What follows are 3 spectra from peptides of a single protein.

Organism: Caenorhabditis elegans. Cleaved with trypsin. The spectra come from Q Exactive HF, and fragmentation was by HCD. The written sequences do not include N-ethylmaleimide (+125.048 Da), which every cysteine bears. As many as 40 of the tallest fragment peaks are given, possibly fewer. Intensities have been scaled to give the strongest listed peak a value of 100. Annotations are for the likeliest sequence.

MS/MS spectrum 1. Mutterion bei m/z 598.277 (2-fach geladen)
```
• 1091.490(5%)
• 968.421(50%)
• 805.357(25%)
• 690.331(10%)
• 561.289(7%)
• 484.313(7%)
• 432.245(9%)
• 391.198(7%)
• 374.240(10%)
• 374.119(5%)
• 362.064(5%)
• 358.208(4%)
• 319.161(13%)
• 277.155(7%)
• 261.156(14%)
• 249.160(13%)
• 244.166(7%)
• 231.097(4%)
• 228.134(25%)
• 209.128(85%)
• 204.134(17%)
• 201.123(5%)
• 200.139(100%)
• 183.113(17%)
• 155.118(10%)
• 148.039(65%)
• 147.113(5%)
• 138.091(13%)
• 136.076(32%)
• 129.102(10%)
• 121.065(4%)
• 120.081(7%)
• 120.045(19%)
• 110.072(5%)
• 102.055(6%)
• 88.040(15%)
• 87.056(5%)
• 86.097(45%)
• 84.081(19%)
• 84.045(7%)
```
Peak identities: immonium E-H2O (84.045), immonium K-NH3 (84.081), immonium L/I (86.097), a1 (87.056), immonium D (88.040), immonium E (102.055), y1-H2O (129.102), immonium Y (136.076), y1 (147.113), a2 (200.139), y2 (204.134), b2 (228.134), internal LY-CO (249.160), internal LY (277.155), y3 (319.161), internal DEE (374.119), b3 (391.198), y4 (432.245), y5 (561.289), y6 (690.331), y7 (805.357), y8 (968.421)
First choice: NLYDEELDGK (confidence 0.99)

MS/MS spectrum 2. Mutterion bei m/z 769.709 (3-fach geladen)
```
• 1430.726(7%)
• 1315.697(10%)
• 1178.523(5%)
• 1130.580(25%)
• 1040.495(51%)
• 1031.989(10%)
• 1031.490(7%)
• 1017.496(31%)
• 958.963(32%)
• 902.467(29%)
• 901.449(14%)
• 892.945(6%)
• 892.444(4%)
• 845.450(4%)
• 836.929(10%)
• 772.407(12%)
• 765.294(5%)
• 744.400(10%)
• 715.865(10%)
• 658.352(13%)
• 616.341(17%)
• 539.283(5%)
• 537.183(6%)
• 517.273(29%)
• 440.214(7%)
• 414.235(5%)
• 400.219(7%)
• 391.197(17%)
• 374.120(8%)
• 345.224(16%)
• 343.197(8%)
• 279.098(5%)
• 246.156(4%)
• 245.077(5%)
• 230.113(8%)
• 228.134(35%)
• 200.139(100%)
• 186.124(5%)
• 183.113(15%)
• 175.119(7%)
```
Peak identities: y1 (175.119), internal GK (186.124), a2 (200.139), b2 (228.134), internal TQ (230.113), internal DE (245.077), y2 (246.156), internal YD (279.098), y3 (345.224), internal DEE (374.120), b3 (391.197), internal LDGK (414.235), y5 (517.273), internal YDEE (537.183), y6 (616.341), y13++ (658.352), y14++ (715.865), y7 (744.400), y15++ (772.407), y16++ (836.929), y8 (845.450), y17-H2O++ (892.444), y17-NH3++ (892.945), y17++ (901.449), y9 (902.467), y18++ (958.963), y10 (1017.496), b19++ (1031.490), y19-NH3++ (1031.989), y19++ (1040.495), y11 (1130.580), y13 (1315.697), y14 (1430.726)
First choice: NLYDEELDGKIDGTQVGDVAR (confidence 0.99)

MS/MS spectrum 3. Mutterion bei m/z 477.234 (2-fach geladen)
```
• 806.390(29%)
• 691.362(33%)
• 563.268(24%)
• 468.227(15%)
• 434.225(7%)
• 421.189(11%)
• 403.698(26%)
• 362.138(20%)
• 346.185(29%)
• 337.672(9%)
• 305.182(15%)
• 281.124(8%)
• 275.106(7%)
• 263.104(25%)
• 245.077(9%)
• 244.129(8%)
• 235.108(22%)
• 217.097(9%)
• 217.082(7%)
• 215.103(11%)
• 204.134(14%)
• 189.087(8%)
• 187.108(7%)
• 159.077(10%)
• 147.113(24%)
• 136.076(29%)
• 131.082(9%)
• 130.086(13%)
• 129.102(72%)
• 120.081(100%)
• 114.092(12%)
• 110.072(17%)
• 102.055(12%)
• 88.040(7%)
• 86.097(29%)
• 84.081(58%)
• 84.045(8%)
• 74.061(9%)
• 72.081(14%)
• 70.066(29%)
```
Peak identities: immonium T (74.061), immonium E-H2O (84.045), immonium K-NH3 (84.081), immonium D (88.040), immonium E (102.055), immonium F (120.081), y1-H2O (129.102), y1-NH3 (130.086), internal TG-CO (131.082), y1 (147.113), internal TG (159.077), y2-NH3 (187.108), y2 (204.134), a2 (235.108), internal DK (244.129), b2 (263.104), y3 (305.182), y6-NH3++ (337.672), y6++ (346.185), y7++ (403.698), y4 (434.225), precursor-H2O++ (468.227), y5 (563.268), y6 (691.362), y7 (806.390)
First choice: FDKEETGK (confidence 0.99)

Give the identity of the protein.
Myosin, essential light chain (mlc-3, P53014).

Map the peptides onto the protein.
NLYDEELDGK (14-23), NLYDEELDGKIDGTQVGDVAR (14-34), FDKEETGK (92-99).

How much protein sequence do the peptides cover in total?
29/153 residues (19%).